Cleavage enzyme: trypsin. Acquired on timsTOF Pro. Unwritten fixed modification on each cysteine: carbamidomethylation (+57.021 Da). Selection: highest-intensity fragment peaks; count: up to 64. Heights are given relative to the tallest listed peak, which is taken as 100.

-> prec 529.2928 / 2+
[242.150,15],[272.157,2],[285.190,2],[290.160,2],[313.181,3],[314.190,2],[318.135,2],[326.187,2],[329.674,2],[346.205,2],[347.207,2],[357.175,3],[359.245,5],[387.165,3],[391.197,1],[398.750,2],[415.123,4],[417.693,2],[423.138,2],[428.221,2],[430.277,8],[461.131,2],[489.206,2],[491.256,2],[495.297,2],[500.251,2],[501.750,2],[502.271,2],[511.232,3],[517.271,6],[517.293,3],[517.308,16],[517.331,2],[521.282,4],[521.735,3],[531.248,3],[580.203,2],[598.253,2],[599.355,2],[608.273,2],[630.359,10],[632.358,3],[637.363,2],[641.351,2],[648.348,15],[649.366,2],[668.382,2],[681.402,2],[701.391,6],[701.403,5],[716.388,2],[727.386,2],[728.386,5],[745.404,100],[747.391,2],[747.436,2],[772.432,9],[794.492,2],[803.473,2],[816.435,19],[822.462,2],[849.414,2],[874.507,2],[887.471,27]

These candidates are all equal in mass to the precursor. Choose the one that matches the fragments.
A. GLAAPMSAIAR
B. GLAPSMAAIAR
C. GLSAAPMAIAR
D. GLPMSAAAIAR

(A)

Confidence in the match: confident, 99%
Ions assigned: 745.404 y(7), 887.471 y(9), 816.435 y(8), 517.308 y(5), 648.348 y(6), 242.150 b(3), 430.277 y(4), 359.245 y(3), 728.386 y(7)-NH3, 313.181 b(4), 285.190 a(4), 500.251 internal PMSAI, 727.386 y(7)-H2O